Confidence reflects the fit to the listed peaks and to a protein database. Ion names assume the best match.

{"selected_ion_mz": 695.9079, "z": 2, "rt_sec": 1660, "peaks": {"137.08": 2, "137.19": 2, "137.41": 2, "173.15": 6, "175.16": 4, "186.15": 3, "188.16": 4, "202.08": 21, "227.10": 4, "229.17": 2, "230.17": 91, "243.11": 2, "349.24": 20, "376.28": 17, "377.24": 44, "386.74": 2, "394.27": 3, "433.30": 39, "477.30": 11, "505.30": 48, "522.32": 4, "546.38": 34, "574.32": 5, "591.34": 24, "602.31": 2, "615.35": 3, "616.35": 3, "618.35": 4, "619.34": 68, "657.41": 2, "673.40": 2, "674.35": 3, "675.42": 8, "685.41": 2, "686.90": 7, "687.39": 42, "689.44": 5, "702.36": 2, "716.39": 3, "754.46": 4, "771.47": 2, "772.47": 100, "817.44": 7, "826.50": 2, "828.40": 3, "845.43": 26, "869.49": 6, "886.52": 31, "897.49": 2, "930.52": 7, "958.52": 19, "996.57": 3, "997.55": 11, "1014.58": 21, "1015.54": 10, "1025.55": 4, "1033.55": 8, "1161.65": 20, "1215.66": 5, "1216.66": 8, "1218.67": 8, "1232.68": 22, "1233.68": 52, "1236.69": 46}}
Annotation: 376.28: y1; 433.30: y2; 546.38: y3; 675.42: y4; 772.47: y5; 386.74: y5++; 886.52: y6; 1014.58: y7; 377.24: b1; 505.30: b2; 619.34: b3; 716.39: b4; 845.43: b5; 958.52: b6; 1015.54: b7; 657.41: y4-H2O; 754.46: y5-H2O; 869.49: y6-NH3; 996.57: y7-H2O; 602.31: b3-NH3; 828.40: b5-NH3; 349.24: a1; 477.30: a2; 591.34: a3; 817.44: a5; 930.52: a6; 686.90: precursor-H2O++; 687.39: precursor-NH3++; 227.10: internal PE; 243.11: internal QN; 230.17: cleaved tag
Match: [+229.1629]-FQNPELGK[+229.1629] (firm, 99%)
PTMs: a TMT 6/10/11-plex tag on the N-terminus and a TMT 6/10/11-plex tag on K8; Precursor mass error: -0.7 ppm; Bond coverage: 7 of 7; Neutral mass: 1389.801 Da; Order not shown by the fragments: none

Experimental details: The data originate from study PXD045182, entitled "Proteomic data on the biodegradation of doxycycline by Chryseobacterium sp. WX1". The sample originates from Chryseobacterium sp. P567. Sample details: strain: WX1; material: cells; time: 24 h; medium: doxycycline degradation medium. The proteins were cleaved with trypsin. Spectra were acquired by HCD fragmentation; the instrument was Orbitrap Exploris 480.